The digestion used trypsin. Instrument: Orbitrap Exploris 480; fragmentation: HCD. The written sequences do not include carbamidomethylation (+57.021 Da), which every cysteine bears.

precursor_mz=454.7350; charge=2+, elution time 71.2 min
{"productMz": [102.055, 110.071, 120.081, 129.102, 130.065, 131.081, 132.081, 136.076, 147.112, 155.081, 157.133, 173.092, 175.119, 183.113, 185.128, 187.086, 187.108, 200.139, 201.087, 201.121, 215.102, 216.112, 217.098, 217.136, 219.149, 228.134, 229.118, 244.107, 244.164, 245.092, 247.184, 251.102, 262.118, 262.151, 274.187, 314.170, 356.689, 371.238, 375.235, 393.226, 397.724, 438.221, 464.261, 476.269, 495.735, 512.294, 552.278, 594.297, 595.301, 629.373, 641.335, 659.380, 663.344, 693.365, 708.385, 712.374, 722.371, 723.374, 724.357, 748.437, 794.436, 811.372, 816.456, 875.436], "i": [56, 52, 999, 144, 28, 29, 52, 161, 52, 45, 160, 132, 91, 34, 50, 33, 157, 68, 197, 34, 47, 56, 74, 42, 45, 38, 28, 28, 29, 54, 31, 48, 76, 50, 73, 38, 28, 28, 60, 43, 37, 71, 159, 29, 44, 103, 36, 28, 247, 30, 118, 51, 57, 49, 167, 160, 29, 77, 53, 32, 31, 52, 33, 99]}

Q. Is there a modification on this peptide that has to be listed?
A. No, none.

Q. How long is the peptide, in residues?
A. Length: 8 residues.

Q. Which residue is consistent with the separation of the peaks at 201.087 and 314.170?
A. Observed 113.083, residue mass 113.084, matched to leucine or isoleucine (L/I).

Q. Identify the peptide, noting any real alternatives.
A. AEIMAAFR
Confidence in the match: 98%

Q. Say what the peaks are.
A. imm(E) (102.06), imm(F) (120.08), a2 (173.09), y1 (175.12), b2 (201.09), b3 (314.17), y3 (393.23), y4 (464.26), y5 (595.30), y6 (708.39)
Probably mixed in: FNLDYAEHISR (3+), giving b2 (262.12), y2 (262.15), y3 (375.24), y4 (512.29), y5 (641.34), y6 (712.37), y7 (875.44)